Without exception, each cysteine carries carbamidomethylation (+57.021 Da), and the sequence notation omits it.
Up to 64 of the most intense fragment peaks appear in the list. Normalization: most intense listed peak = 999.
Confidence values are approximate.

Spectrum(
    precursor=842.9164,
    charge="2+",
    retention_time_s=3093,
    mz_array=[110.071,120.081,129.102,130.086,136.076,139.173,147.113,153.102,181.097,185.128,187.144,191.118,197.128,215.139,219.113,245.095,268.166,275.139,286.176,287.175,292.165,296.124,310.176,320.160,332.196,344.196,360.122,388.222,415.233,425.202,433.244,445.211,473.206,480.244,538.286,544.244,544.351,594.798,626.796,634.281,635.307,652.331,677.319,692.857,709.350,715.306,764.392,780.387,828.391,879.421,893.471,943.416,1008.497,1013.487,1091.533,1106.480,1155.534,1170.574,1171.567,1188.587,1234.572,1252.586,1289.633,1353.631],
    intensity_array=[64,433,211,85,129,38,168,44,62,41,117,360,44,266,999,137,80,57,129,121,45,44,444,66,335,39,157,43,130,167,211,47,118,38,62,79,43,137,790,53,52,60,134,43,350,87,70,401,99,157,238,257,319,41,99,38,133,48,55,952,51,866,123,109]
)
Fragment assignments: {"imm. F": 120.081, "y1-H2O": 129.102, "y1-NH3": 130.086, "imm. Y": 136.076, "y1": 147.113, "int AL": 185.128, "int LT-CO": 187.144, "a2": 191.118, "int LT-H2O": 197.128, "int LT": 215.139, "b2": 219.113, "int PM[Oxidation]": 245.095, "int ALT-H2O": 268.166, "int ALT": 286.176, "y2-H2O": 292.165, "y2": 310.176, "b3": 332.196, "int PM[Oxidation]D": 360.122, "b4-H2O": 415.233, "y3": 425.202, "b4": 433.244, "int PM[Oxidation]DL": 473.206, "y4": 538.286, "int PM[Oxidation]DLA": 544.244, "y11-CH4SO²⁺": 594.798, "y11²⁺": 626.796, "y5-NH3": 635.307, "y5": 652.331, "y12²⁺": 677.319, "y6": 709.350, "y7": 780.387, "y8": 893.471, "y9": 1008.497, "y10-CH4SO": 1091.533, "y10": 1155.534, "y11-CH4SO": 1188.587, "y11-H2O": 1234.572, "y11": 1252.586, "y12-CH4SO": 1289.633, "y12": 1353.631}
Rank 1: FALTPM[Oxidation]DLAGNIDYK
Confidence: secure, 98%
Precursor error: +0.3 ppm; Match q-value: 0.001; Protein: Myosin regulatory light chain 2, atrial isoform (MYL7, Q01449); Residues: 147-161; Species: Homo sapiens; Specificity: one end was not made by the enzyme

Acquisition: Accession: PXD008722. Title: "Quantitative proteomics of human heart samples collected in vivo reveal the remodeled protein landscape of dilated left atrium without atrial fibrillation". The sample derives from Homo sapiens. Experimental condition: material: right atrium biopsy; clinical group: mitral valve regurgitation; fraction: 5. The peptides result from digestion with trypsin. Run on Q Exactive, fragmented with HCD.